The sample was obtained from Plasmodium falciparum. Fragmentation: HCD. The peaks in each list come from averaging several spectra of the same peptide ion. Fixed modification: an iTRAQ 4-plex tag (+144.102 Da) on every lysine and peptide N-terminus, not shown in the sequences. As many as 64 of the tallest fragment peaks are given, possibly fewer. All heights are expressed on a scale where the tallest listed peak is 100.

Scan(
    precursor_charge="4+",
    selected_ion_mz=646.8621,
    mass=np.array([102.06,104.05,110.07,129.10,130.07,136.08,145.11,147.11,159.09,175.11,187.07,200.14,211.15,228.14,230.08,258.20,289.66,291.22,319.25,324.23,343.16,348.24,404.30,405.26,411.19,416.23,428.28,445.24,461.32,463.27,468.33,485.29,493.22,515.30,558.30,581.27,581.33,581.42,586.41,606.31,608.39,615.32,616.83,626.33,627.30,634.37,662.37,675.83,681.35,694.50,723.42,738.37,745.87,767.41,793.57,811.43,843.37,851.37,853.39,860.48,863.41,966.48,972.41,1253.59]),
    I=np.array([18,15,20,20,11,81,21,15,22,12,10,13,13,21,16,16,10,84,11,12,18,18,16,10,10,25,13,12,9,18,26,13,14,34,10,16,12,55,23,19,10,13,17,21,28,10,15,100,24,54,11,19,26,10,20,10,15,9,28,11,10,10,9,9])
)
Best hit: IPLIIVLNDVPPTDEYYGHK (99%)
Bonds covered: 12 of 19
Order not shown by the fragments: L7-V10, P12-E15
Marked peaks:
| m/z | ion |
|---|---|
| 102.06 | immonium E |
| 110.07 | immonium H |
| 136.08 | immonium Y |
| 145.11 | cleaved tag |
| 200.14 | LN-CO internal |
| 211.15 | PL internal |
| 228.14 | LN internal |
| 230.08 | ND internal |
| 258.20 | b1 |
| 291.22 | y1 |
| 324.23 | PLI internal |
| 343.16 | LND internal |
| 411.19 | PPTD internal |
| 428.28 | y2 |
| 468.33 | b3 |
| 485.29 | y3 |
| 558.30 | y18(4+) |
| 581.42 | b4 |
| 627.30 | y9(2+) |
| 675.83 | y10(2+) |
| 694.50 | b5 |
| 793.57 | b6 |
| 811.43 | y5 |
| 1253.59 | y9 |